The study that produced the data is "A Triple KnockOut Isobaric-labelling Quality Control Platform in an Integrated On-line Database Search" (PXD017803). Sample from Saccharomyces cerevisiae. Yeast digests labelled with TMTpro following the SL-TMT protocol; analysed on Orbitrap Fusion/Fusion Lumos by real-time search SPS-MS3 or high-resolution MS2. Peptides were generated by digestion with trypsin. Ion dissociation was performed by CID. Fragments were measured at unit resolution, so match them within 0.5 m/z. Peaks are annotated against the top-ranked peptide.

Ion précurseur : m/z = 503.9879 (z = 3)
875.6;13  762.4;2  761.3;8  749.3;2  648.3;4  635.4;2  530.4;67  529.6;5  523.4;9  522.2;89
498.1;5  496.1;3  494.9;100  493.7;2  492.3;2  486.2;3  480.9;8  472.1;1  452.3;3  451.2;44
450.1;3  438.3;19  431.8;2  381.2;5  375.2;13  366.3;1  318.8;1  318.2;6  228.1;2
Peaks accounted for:
y1+	451.2
y2+	522.2
y3+	635.4
y3++	318.2
y4+	749.3
y4++	375.2
b3+	648.3
b4+	761.3
b4++	381.2
b5+	875.6
b5++	438.3
b6++	494.9
b7++	530.4
p-H2O+++	498.1
y1+ iso1	452.3
b4+ iso1	762.4
Assignment: [iTRAQ8plex]-ETLINIAK[iTRAQ8plex]
P(correct): 99%
Theoretical neutral mass: 1508.9388 Da
Precursor error: +2.1 ppm
Bonds covered: 5 of 7
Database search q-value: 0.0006
From protein: T-complex protein 1 subunit alpha (TCP1, P12612)
Position in protein: 154-161
Organism: Saccharomyces cerevisiae